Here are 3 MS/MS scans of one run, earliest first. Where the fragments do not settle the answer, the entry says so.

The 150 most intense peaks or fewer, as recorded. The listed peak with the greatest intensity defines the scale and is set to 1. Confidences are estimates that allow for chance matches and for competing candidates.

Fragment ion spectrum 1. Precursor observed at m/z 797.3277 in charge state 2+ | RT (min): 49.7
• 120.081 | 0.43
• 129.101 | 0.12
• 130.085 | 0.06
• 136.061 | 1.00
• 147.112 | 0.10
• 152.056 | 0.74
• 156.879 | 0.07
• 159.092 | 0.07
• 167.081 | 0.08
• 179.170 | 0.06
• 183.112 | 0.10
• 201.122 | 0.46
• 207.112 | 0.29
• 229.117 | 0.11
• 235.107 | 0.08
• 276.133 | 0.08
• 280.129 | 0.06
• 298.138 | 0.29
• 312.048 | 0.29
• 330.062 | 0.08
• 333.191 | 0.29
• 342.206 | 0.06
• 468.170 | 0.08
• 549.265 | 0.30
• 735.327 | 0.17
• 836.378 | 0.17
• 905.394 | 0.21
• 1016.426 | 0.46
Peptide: EVSFQS[Phospho]TGESEWK [0.90]; EVS[Phospho]FQSTGESEWK [0.10]
Positional isomers that this scan does not fully resolve.
Monoisotopic mass: 1592.6396 Da; Protein match: Complement component 1 Q subcomponent-binding protein, mitochondrial (C1QBP, Q07021); Organism: Homo sapiens; Neutral mass: 1592.641 Da
Fragment matches (top candidate): a_2 at 201.122; imm(F) at 120.081; y_4 at 549.265; b_3-H2O at 298.138; y_2 at 333.191; int(SF-CO) at 207.112; y_8-H3PO4 at 905.394; y_7 at 836.378; y_6 at 735.327; y_1-H2O at 129.101; b_2 at 229.117; y_1 at 147.112; int(SF) at 235.107; int(FQ) at 276.133; imm(W) at 159.092; y_1-NH3 at 130.085

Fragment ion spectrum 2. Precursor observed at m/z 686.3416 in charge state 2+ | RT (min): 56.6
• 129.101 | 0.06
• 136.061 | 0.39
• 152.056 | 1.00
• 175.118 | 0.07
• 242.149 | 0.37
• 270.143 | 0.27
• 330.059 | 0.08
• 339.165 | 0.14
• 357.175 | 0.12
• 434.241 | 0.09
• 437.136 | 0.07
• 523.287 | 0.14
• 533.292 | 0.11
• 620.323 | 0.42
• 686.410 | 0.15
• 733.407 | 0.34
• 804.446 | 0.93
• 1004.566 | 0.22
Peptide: SS[Phospho]LSIALSSGLEK [0.50]; S[Phospho]SLSIALSSGLEK [0.45]
Positional isomers that this scan does not fully resolve.
Protein match: Rab11 family-interacting protein 5 (RAB11FIP5, Q9BXF6); Organism: Homo sapiens; Neutral mass: 1370.669 Da
Fragment matches (top candidate): y_8 at 804.446; y_6 at 620.323; y_7 at 733.407; b_3-H3PO4 at 270.143; y_10 at 1004.566; b_4-H3PO4 at 357.175; y_5 at 533.292; y_1-H2O at 129.101

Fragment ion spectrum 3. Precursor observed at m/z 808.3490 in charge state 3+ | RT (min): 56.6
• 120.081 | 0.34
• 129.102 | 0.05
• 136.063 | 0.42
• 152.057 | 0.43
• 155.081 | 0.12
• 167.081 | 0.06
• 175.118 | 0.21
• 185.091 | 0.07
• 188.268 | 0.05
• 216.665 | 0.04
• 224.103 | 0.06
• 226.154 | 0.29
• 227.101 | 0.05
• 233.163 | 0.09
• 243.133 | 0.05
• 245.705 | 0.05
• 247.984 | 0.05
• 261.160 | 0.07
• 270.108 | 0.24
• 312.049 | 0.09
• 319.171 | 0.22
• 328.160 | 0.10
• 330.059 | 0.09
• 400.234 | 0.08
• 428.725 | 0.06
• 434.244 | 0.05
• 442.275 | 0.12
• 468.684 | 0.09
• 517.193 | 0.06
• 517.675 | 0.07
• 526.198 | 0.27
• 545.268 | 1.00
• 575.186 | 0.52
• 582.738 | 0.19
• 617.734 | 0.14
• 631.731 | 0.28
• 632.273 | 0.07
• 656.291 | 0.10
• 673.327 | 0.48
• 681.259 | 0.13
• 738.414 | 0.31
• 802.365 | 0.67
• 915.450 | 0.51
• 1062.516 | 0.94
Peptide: DPGMS[Phospho]QSHNDLVFLEQPEGSR [0.50]; DPGMSQS[Phospho]HNDLVFLEQPEGSR [0.45]
Positional isomers that this scan does not fully resolve.
Protein match: C2 domain-containing protein 2 (C2CD2, Q9Y426); Organism: Homo sapiens; Neutral mass: 2422.025 Da
Fragment matches (top candidate): y_5 at 545.268; y_9 at 1062.516; y_7 at 802.365; b_10 2+ at 575.186; y_8 at 915.450; y_6 at 673.327; imm(F) at 120.081; b_11 2+ at 631.731; b_10-H3PO4 2+ at 526.198; b_3 at 270.108; y_3 at 319.171; y_1 at 175.118; b_11-H3PO4 2+ at 582.738; b_12 2+ at 681.259; int(PG) at 155.081; y_6-NH3 at 656.291; y_6-H2O 2+ at 328.160; int(FL-CO) at 233.163; b_9-H3PO4 2+ at 468.684; b_9 2+ at 517.675; b_12-H3PO4 2+ at 632.273; int(FL) at 261.160; a_2 at 185.091; int(LE) at 243.133; int(PE) at 227.101

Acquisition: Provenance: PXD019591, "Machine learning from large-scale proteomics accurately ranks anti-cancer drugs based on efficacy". Sample species: Homo sapiens. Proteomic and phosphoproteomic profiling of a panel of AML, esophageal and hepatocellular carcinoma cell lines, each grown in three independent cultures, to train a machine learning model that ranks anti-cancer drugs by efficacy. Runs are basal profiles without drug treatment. Conditions of this sample: material: cancer cell line. Digest: trypsin. Run on Q Exactive Plus.